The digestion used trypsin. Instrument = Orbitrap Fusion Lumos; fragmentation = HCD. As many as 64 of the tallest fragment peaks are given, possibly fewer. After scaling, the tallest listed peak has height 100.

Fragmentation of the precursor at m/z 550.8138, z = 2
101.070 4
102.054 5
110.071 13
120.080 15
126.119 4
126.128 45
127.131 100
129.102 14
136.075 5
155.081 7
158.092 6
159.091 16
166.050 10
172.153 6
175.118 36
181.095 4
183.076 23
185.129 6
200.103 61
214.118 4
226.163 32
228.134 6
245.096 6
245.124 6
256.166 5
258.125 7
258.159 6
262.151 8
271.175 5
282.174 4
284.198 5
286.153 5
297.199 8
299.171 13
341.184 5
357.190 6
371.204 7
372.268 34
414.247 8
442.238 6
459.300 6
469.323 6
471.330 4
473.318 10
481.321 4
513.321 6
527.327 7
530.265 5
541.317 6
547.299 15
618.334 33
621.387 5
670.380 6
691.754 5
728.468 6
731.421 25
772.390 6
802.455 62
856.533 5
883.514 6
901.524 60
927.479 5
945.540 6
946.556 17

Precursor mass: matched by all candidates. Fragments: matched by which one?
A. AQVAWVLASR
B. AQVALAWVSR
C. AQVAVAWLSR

Which one? B, AQVALAWVSR. Matched b and y ions per candidate: 7 for A, 9 for B and 7 for C.

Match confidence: 99%
Interpreted peaks:
  802.455 y7
  200.103 b2
  901.524 y8
  175.118 y1
  618.334 y5
  731.421 y6
  183.076 b2-NH3
  159.091 imm W
  547.299 y4
  299.171 b3
  262.151 y2
  258.125 int AW
  371.204 int LAW
  883.514 y8-H2O
  245.124 y2-NH3
  258.159 int WV-CO
  185.129 int AL
  228.134 int QV
  357.190 int AWV
  158.092 y1-NH3
  284.198 int VAL
  256.166 int ALA
  271.175 a3
  286.153 int WV
  101.070 imm Q